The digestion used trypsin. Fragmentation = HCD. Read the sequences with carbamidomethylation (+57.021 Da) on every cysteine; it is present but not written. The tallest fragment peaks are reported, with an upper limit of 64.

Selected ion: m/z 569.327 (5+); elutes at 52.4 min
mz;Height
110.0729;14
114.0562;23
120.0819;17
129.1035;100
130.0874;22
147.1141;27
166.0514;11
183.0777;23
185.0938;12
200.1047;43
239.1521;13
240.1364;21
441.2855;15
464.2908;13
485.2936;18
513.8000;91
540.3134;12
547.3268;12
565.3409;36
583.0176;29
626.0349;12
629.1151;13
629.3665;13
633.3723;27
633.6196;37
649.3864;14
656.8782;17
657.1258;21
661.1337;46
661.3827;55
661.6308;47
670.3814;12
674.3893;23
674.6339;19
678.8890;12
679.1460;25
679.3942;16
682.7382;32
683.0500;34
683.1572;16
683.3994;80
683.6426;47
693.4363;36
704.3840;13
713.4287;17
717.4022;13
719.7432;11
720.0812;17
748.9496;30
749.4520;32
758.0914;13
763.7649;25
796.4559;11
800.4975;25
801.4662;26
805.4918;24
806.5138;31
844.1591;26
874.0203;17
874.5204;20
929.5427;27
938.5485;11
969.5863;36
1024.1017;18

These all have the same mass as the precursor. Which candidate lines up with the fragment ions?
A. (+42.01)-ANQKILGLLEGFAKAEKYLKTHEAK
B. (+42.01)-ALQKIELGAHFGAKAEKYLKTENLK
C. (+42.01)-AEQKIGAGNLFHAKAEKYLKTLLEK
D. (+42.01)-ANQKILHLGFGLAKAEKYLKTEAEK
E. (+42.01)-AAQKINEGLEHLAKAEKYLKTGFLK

Candidate E. Matching b and y ions: 2 for A, 3 for B, 3 for C, 2 for D and 22 for E.

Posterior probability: 99%
Fragment matches:
* 110.0729 = immonium H
* 114.0562 = b1+
* 120.0819 = immonium F
* 129.1035 = y1-H2O+
* 130.0874 = y1-NH3+
* 147.1141 = y1+
* 185.0938 = b2+
* 441.2855 = int. AQKI
* 464.2908 = y4+
* 485.2936 = y8++
* 547.3268 = y5-H2O+
* 565.3409 = y5+
* 583.0176 = y15+++
* 626.0349 = y16+++
* 649.3864 = y11++
* 682.7382 = y18+++
* 693.4363 = y6+
* 713.4287 = y12++
* 717.4022 = b19+++
* 748.9496 = y13++
* 749.4520 = y13++ isotope
* 763.7649 = y20+++
* 801.4662 = y21+++
* 805.4918 = y14++
* 806.5138 = y7+
* 844.1591 = y22+++
* 874.0203 = y15++
* 874.5204 = y15++ isotope
* 929.5427 = y16-H2O++
* 938.5485 = y16++
* 969.5863 = y8+